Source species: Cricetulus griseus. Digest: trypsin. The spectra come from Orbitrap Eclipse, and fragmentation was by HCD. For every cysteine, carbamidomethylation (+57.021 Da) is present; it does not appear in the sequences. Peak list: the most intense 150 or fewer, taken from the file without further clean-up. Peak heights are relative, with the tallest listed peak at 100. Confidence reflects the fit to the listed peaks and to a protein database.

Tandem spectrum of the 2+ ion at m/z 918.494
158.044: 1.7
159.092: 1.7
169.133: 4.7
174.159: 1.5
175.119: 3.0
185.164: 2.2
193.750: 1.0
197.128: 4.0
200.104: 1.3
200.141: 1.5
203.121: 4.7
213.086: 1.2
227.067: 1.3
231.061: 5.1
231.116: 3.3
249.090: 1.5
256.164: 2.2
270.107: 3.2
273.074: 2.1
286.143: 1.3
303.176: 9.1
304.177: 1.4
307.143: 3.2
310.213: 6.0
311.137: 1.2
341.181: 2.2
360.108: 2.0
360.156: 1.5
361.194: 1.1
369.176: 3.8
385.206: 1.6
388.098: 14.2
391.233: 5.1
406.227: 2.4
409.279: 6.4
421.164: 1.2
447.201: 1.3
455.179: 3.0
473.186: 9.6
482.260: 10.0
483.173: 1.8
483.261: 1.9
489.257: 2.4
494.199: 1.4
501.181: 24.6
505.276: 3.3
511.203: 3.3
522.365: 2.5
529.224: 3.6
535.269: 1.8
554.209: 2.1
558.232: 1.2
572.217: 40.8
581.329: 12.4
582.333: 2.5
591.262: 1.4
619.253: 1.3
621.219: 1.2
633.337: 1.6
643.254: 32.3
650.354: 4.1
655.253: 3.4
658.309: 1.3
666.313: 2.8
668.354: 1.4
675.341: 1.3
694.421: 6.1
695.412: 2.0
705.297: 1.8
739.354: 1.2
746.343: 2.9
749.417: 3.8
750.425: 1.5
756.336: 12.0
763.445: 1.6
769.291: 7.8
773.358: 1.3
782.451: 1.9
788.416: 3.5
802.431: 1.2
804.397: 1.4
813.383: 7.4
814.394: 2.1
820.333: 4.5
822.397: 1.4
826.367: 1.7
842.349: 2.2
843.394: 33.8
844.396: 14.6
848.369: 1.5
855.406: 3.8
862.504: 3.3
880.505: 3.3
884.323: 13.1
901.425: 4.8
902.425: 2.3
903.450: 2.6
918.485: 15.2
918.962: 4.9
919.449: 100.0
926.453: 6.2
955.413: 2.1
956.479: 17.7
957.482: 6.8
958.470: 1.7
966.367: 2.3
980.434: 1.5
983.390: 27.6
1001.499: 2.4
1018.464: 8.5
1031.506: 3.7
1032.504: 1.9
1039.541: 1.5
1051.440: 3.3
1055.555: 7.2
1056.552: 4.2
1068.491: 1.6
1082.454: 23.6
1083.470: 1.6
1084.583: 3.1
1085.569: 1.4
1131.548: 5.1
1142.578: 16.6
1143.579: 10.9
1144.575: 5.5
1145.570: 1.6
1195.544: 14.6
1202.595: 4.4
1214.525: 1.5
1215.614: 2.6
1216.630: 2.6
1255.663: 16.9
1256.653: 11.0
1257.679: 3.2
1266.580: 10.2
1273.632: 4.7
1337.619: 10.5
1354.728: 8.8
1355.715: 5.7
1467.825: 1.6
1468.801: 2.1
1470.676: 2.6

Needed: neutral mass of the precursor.
1834.973 Da, found by subtracting 1.00728 from the m/z and multiplying the difference by 2.

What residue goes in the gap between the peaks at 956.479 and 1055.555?
The gap is 99.076, which matches valine (V), residue mass 99.068.

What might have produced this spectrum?
GDPVLVLSVIPGAAEDQR
Confidence in the match: very strong

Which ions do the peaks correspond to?
y1 +R (175.119); y2 +Q (303.176); y7 (746.343); y8 +P (843.394); y9 +I (956.479); y10 +V (1055.555); y11 +S (1142.578); y12 +L (1255.663); y13 +V (1354.728); y14 +L (1467.825); b3 +GDP (270.107); b4 +V (369.176); b5 +L (482.260); b6 +V (581.329); b7 +L (694.421); b9 +SV (880.505); y8-17 (826.367); b9-18 (862.504); a4 (341.181); int(GAA) (200.104); int(PVL) (310.213); int(PVLV) (409.279); int(PVLVL) (522.365); y2 13C (304.177); b5 13C (483.261); b6 13C (582.333); y8 13C (844.396); y9 13C (957.482); y10 13C (1056.552); y11 13C (1143.579); y11 13C2 (1144.575); y11 13C3 (1145.570)

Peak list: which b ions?
b3, b4, b5, b6, b7 and b9.

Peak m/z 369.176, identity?
The identity of the m/z 369.176 peak is b4: the first 4 residues (GDPV), charge 1+.

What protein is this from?
Thioredoxin domain-containing protein 15 isoform X2 (Txndc15, A0A9J7FSC5), residues 76 to 93; it is shared, with other genes numbering 2.

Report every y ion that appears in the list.
y1, y2, y7, y8, y9, y10, y11, y12, y13 and y14.